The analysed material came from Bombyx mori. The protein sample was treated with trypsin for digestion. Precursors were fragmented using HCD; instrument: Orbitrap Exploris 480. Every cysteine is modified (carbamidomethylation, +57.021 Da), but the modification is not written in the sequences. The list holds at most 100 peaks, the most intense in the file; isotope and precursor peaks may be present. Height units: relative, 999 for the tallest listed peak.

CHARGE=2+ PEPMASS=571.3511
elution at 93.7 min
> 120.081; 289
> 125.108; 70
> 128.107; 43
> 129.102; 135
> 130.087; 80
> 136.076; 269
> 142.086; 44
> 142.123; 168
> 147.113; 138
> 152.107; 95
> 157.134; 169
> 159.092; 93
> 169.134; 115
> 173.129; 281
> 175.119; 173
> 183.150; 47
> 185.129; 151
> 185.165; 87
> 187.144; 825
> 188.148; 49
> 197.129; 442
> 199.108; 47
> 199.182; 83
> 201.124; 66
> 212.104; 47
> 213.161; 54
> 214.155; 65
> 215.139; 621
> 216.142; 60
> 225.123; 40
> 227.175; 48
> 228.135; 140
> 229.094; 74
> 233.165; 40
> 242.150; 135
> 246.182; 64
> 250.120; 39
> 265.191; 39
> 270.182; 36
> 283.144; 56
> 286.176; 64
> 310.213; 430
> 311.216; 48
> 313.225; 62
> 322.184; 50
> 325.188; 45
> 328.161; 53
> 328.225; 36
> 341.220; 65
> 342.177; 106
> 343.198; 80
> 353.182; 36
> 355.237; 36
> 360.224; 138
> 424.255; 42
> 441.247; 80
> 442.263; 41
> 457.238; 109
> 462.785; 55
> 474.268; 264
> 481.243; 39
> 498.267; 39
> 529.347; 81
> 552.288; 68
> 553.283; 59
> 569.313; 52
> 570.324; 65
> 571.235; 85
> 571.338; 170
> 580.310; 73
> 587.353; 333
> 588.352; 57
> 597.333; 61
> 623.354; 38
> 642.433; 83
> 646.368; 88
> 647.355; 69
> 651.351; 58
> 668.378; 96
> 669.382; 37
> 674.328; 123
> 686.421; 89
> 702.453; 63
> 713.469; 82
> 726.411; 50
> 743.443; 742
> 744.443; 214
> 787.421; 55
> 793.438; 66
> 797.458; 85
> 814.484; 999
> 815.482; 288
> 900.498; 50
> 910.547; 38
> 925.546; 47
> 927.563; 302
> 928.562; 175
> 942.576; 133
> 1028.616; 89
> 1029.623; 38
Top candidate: LTIAGVLNNVK
Chance of being right: 0.99
Calculated monoisotopic mass: 1140.6867 Da; Bonds covered: 10 of 10; Precursor neutral mass: 1140.688 Da; Order taken from the database: none
Fragment matches:
129.102	y1-18
130.087	y1-17
147.113	y1
157.134	internal IA-28
185.129	internal IA
185.165	internal VL-28
187.144	a2
188.148	a2 iso1
197.129	b2-18
213.161	internal VL
215.139	b2
216.142	b2 iso1
228.135	internal LN
229.094	internal NN
242.150	internal IAG
246.182	y2
270.182	internal GVL
286.176	internal TIA
310.213	b3-18
311.216	b3-18 iso1
328.161	internal NNV
328.225	b3
341.220	internal IAGV
342.177	internal LNN
343.198	y3-17
360.224	y3
441.247	internal VLNN
457.238	y4-17
474.268	y4
587.353	y5
588.352	y5 iso1
686.421	y6
726.411	y7-17
743.443	y7
744.443	y7 iso1
797.458	y8-17
814.484	y8
815.482	y8 iso1
927.563	y9
928.562	y9 iso1
1028.616	y10
1029.623	y10 iso1